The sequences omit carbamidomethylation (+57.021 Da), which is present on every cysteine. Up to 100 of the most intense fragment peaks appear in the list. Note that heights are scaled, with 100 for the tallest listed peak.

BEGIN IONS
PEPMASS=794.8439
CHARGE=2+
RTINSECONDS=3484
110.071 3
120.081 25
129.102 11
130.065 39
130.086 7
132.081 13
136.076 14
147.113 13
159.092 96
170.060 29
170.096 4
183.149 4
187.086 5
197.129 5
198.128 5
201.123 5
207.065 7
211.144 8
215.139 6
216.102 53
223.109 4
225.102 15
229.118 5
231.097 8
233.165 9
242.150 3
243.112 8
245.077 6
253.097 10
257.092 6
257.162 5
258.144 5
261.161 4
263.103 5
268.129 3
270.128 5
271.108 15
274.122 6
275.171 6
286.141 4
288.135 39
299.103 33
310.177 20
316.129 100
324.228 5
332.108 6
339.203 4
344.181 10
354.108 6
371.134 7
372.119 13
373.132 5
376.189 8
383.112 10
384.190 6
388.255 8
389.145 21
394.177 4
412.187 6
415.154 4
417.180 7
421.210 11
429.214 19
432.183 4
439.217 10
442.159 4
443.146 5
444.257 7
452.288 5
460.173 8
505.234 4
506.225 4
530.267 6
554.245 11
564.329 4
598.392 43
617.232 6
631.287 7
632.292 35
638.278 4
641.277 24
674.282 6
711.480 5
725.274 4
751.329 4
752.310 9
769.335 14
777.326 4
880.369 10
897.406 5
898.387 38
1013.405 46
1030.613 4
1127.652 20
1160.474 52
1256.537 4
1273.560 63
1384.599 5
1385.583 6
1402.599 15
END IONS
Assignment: WELFDEQSDEYK
P(correct): 99%
Competing matches: none
Chemical formula: C72H97N15O26
Calculated mass: 1587.6729 Da
Explained intensity: 53%
Bond coverage: 11 of 11
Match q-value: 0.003
Peptide ends: one end was not made by the enzyme
Annotation: 147.11 is y1 +K | 310.18 is y2 +Y | 439.22 is y3 +E | 554.25 is y4 +D | 641.28 is y5 +S | 769.34 is y6 +Q | 898.39 is y7 +E | 1013.41 is y8 +D | 1160.47 is y9 +F | 1273.56 is y10 +L | 1402.60 is y11 +E | 316.13 is b2 +WE | 429.21 is b3 +L | 129.10 is y1-H2O | 130.09 is y1-NH3 | 421.21 is y3-H2O | 751.33 is y6-H2O | 752.31 is y6-NH3 | 880.37 is y7-H2O | 1256.54 is y10-NH3 | 1384.60 is y11-H2O | 1385.58 is y11-NH3 | 288.14 is a2 | 233.17 is int. LF-CO | 245.08 is int. DE | 261.16 is int. LF | 263.10 is int. FD | 332.11 is int. SDE | 373.13 is int. DEQ | 376.19 is int. LFD | 120.08 is immonium F | 136.08 is immonium Y | 159.09 is immonium W

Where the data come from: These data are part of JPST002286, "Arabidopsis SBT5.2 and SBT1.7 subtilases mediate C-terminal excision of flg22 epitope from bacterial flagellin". Recorded for this sample: organism: Arabidopsis thaliana; strain: Columbia; material: leaf apoplastic fluid; genotype: wild type; extract: Lys-C/trypsin digest. The peptides come from proteins digested with trypsin. Data were collected with HCD fragmentation on Q Exactive.